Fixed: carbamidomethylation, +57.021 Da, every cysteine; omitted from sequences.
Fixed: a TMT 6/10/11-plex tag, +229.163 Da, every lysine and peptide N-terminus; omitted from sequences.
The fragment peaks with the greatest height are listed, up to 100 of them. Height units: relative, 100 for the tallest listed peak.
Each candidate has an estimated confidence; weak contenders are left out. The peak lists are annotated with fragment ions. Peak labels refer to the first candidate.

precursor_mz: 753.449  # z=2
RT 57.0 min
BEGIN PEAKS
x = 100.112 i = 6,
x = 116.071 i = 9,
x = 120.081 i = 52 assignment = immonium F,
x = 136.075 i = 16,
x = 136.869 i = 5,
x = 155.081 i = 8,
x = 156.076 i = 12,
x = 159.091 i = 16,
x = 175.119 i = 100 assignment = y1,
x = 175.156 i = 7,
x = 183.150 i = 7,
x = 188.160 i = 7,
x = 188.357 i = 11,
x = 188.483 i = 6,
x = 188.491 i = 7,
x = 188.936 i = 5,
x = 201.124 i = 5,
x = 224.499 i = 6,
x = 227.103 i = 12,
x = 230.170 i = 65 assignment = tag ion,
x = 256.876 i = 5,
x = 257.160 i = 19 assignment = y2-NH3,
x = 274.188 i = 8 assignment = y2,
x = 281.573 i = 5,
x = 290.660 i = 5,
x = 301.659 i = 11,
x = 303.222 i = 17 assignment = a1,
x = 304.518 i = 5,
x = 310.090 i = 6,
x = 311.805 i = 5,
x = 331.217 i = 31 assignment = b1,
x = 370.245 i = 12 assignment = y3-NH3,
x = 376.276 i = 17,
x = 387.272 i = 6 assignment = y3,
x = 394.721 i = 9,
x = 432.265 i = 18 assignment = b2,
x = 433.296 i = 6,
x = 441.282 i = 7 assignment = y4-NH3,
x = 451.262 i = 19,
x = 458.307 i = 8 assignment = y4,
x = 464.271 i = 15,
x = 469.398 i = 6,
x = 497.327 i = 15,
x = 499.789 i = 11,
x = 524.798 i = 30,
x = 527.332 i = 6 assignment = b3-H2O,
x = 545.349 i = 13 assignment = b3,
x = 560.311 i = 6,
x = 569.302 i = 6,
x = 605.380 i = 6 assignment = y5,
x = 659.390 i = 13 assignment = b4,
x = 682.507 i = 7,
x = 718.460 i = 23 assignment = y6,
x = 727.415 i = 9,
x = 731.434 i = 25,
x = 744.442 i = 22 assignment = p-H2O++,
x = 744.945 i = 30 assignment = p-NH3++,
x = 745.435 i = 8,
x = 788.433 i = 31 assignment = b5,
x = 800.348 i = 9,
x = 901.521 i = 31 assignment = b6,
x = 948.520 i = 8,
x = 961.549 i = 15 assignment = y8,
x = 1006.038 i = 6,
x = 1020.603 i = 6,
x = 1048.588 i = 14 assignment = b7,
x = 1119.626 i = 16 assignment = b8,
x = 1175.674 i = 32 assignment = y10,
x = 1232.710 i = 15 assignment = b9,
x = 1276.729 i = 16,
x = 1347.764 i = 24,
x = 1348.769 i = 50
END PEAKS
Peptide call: TTLNELFALVR
Match probability: 99%
Competing matches: none
Modified residues: only the fixed ones; Chemical formula: C66[13C]4H117N16[15N]O19; Monoisotopic mass: 1504.8816 Da; Bond coverage: 10 of 10; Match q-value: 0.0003

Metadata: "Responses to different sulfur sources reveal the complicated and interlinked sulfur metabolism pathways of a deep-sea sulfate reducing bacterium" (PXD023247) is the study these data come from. The sample was sourced from Oceanidesulfovibrio marinus. Conditions of this sample: run type: fraction series; strain: CS1; material: cells. Proteolysis: trypsin. Instrument used: Q Exactive Plus. Fragmentation used: HCD.